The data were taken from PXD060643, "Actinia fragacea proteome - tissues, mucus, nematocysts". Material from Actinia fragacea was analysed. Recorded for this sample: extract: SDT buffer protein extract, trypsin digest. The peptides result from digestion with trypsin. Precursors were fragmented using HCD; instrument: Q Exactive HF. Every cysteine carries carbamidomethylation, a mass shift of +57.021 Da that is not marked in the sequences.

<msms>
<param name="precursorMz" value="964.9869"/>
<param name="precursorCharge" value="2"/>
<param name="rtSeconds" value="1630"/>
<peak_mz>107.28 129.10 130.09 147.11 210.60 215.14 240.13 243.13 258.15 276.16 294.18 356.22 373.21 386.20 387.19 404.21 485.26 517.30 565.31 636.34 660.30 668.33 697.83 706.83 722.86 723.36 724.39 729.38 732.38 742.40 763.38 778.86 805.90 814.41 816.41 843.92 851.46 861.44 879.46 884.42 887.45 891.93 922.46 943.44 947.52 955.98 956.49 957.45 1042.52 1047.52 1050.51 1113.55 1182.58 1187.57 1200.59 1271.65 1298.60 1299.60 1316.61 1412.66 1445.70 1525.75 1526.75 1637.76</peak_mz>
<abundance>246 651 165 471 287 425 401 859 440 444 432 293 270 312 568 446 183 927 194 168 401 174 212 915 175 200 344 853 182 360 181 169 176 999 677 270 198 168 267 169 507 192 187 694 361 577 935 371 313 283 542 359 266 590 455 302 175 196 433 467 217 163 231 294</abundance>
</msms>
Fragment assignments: y1-H2O 129.10 | y1-NH3 130.09 | y1 147.11 | a2 215.14 | b2 243.13 | y2-H2O 258.15 | y2 276.16 | b3 356.22 | y3-H2O 386.20 | y3-NH3 387.19 | y3 404.21 | b4 485.26 | y4 517.30 | b12-H2O++ 697.83 | b12++ 706.83 | y12++ 722.86 | y12++ M+1 723.36 | b6-H2O 724.39 | y6 729.38 | b6 742.40 | b13++ 763.38 | y13-NH3++ 778.86 | y7 816.41 | y14++ 843.92 | a7 851.46 | b7-H2O 861.44 | b7 879.46 | y8 887.45 | b15++ 891.93 | prec-H2O++ 955.98 | prec-H2O++ M+1 956.49 | b8 1042.52 | y9 1050.51 | b9 1113.55 | b10-H2O 1182.58 | y10 1187.57 | b10 1200.59 | y11-H2O 1298.60 | y11-NH3 1299.60 | y11 1316.61 | b12 1412.66 | b13 1525.75 | b13 M+1 1526.75
Sequence: ELLEKEHYASPDIQEK (almost certain)
Mods: none
Formula: C85H133N21O30
Error: +3.4 ppm
Matched intensity: 72%
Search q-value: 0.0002
Source protein: Spectrin alpha chain, non-erythrocytic 1-like (LOC116308157, A0A6P8J9G7)
Neutral mass: 1927.959 Da